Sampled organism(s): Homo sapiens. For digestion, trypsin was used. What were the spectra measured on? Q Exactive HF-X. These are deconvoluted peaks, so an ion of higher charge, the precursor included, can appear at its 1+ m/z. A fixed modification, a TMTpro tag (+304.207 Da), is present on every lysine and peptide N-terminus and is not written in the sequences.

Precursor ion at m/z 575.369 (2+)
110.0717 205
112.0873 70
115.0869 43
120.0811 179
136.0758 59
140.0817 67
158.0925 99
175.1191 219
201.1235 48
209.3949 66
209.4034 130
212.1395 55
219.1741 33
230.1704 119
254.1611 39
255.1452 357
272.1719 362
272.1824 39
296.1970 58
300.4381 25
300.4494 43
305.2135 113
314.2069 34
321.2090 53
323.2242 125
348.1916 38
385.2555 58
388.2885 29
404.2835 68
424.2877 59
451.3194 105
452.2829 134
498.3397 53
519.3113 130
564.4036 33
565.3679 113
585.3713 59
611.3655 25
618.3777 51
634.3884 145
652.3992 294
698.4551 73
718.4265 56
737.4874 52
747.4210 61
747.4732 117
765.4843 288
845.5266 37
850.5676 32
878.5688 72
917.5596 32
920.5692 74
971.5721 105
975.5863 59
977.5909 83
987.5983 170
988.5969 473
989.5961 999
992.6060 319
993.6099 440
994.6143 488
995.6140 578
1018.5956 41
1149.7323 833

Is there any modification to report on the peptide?
No modification to report.

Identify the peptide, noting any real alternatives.
FLSLIPR - confident, 99%

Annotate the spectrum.
immonium R-17 (112.0873), immonium F (120.0811), y1-17 (158.0925), y1 (175.1191), y2-18 (254.1611), y2-17 (255.1452), y2 (272.1719), int LSL-18 (296.1970), cleaved tag (305.2135), int LSL (314.2069), y3 (385.2555), a1 (424.2877), b1 (452.2829), y4 (498.3397), b2 (565.3679), y5 (585.3713), b3-18 (634.3884), b3 (652.3992), y6 (698.4551), a4 (737.4874), b4-18 (747.4732), b4 (765.4843), a5 (850.5676), b5 (878.5688), parent (1149.7323)